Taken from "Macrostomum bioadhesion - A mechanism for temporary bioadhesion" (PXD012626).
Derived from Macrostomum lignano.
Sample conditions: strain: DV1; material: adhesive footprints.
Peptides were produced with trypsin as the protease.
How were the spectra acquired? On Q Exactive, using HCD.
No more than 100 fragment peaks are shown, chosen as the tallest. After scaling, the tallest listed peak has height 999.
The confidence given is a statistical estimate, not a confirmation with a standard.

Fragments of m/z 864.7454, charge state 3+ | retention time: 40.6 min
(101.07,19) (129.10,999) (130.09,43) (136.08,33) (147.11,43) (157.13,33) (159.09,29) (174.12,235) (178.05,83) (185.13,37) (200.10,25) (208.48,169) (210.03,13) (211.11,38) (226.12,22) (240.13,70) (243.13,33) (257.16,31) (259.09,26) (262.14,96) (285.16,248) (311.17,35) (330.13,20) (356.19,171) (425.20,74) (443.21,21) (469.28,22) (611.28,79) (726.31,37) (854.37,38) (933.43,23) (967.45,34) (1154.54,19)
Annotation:
101.07  immonium Q
129.10  a(1)+
130.09  y(1)-NH3+
136.08  immonium Y
147.11  y(1)+
157.13  internal AL-CO
159.09  immonium W
185.13  internal AL
200.10  internal QA
243.13  internal LE
257.16  a(2)+
259.09  internal EE
262.14  y(2)+
285.16  b(2)+
330.13  internal EEA
356.19  b(3)+
425.20  y(3)+
443.21  internal ALEE
469.28  b(4)+
611.28  y(4)+
726.31  y(5)+
854.37  y(6)+
933.43  y(15)++
967.45  y(7)+
1154.54  y(19)++
Best candidate: (cam)-VQALEEANNDLENKIQDWYDK
Posterior probability: 0.70
Competing matches: none found